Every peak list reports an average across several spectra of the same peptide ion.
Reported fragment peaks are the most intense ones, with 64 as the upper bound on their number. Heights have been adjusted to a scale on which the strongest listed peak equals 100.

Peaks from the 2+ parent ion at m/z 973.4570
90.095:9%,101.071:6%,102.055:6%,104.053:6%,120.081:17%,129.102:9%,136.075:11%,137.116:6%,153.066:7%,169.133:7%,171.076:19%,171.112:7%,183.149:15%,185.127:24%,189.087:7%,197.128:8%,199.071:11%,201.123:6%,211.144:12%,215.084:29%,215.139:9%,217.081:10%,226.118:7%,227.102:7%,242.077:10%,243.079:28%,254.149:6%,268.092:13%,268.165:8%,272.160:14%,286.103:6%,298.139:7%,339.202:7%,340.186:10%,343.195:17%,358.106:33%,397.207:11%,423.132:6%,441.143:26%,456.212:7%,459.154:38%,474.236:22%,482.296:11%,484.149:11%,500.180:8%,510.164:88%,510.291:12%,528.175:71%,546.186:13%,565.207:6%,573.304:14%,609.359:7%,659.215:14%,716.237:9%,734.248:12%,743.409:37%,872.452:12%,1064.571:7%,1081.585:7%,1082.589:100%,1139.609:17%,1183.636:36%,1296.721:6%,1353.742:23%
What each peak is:
  298.139 y3-H2O
  1139.609 y11-NH3
  872.452 y17-NH3++
  659.215 b7-H2O
  102.055 immonium E
  104.053 immonium M
Proposed peptide: C(-nh3)VDTSMGLTPLEGLVMGTR(-nh3) (weak, 60%)

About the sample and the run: The biological material was derived from Escherichia coli. Fragmented using HCD.